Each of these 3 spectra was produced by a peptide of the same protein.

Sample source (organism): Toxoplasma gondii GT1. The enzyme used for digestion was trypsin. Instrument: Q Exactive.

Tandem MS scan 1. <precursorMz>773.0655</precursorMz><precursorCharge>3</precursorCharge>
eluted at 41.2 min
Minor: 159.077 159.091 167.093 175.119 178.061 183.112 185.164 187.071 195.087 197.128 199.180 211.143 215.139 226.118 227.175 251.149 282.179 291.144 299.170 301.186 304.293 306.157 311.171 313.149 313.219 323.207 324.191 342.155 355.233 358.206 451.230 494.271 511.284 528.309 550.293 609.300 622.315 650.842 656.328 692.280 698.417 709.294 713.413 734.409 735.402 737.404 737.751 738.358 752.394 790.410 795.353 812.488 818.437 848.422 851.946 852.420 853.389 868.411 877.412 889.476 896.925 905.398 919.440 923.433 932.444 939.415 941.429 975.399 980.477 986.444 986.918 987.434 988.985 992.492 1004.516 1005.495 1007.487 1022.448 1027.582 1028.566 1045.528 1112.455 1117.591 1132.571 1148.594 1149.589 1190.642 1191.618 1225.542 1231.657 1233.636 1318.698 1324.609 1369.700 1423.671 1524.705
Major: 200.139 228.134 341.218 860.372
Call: NLILAGPNTVVLHDPAPC[+57.0215]EMR
How sure: 99%
Assignments: y(1) at 175.119 | y(2) at 306.157 | y(5) at 692.280 | y(7) at 860.372 | y(8) at 975.399 | y(9) at 1112.455 | y(10) at 1225.542 | y(11) at 1324.609 | y(12) at 1423.671 | y(15)++ at 868.411 | y(16)++ at 896.925 | y(17)++ at 932.444 | y(18)++ at 988.985 | y(19)++ at 1045.528 | b(2) at 228.134 | b(3) at 341.218 | y(17)-H2O++ at 923.433 | y(18)-NH3++ at 980.477 | b(3)-H2O at 323.207 | b(3)-NH3 at 324.191 | a(2) at 200.139 | a(3) at 313.219 | LI-CO internal at 199.180 | AGP internal at 226.118 | LI internal at 227.175 | LH internal at 251.149 | PNT internal at 313.149 | ILAG internal at 355.233 | PNTVV internal at 511.284

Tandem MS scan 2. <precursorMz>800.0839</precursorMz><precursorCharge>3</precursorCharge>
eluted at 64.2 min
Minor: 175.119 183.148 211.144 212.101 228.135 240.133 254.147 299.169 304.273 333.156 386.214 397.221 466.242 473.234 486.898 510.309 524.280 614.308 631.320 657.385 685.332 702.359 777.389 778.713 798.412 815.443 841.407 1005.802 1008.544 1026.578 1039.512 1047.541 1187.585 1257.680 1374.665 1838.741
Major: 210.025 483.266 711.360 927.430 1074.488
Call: NAFANLALPLWLFSEPMPPNR
How sure: 99%
Assignments: y(1) at 175.119 | y(3) at 386.214 | y(4) at 483.266 | y(5) at 614.308 | y(6) at 711.360 | y(8) at 927.430 | y(10) at 1187.585 | b(3) at 333.156 | b(6) at 631.320 | b(7) at 702.359 | b(8) at 815.443 | y(4)-NH3 at 466.242 | b(7)-NH3 at 685.332 | b(8)-NH3 at 798.412 | b(10)-NH3 at 1008.544 | LP-CO internal at 183.148 | LP internal at 211.144 | PN internal at 212.101 | NL internal at 228.135 | ANL internal at 299.169 | PLW internal at 397.221 | LPLW internal at 510.309

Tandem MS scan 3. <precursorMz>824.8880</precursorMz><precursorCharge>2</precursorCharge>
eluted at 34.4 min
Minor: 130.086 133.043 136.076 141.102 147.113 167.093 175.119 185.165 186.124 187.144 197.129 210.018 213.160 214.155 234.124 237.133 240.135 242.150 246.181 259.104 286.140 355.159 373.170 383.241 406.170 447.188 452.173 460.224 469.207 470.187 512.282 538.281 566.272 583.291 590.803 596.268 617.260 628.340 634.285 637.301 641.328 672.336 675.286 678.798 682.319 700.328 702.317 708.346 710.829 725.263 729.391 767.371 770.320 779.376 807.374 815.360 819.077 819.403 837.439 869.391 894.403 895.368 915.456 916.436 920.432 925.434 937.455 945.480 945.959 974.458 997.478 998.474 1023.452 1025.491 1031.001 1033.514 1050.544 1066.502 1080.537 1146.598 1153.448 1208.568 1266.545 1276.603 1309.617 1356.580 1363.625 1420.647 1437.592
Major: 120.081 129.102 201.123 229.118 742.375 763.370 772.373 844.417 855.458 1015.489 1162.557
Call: DLGSNFC[+57.0215]LTEEHVK
How sure: 99%
Assignments: y(1) at 147.113 | y(2) at 246.181 | y(3) at 383.241 | y(4) at 512.282 | y(5) at 641.328 | y(6) at 742.375 | y(7) at 855.458 | y(8) at 1015.489 | y(9) at 1162.557 | y(10) at 1276.603 | y(11) at 1363.625 | y(11)++ at 682.319 | y(12) at 1420.647 | y(12)++ at 710.829 | y(13)++ at 767.371 | b(2) at 229.118 | b(3) at 286.140 | b(4) at 373.170 | b(6) at 634.285 | b(11) at 1266.545 | y(1)-H2O at 129.102 | y(1)-NH3 at 130.086 | y(7)-H2O at 837.439 | y(8)-H2O at 997.478 | y(8)-NH3 at 998.474 | y(12)-NH3++ at 702.317 | b(4)-H2O at 355.159 | b(5)-H2O at 469.207 | b(5)-NH3 at 470.187 | b(6)-NH3 at 617.260 | a(2) at 201.123 | GSN internal at 259.104 | GSNF internal at 406.170 | Imm-F at 120.081 | Imm-C(cam) at 133.043
Likely also present: VLGNIEEGIEC[+57.0215]C[+57.0215]EK (2+), giving b(2) at 213.160 | y(5) at 725.263 | y(7) at 895.368 | y(9) at 1153.448 | y(12) at 1437.592

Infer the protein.
E1 ubiquitin-activating enzyme (TGGT1_290290, S7UQ93).

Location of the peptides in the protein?
NLILAGPNTVVLHDPAPCEMR (54-74), DLGSNFCLTEEHVK (75-88), NAFANLALPLWLFSEPMPPNR (953-973).

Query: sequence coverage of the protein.
The protein has 1092 residues and they cover 56 of them (5%).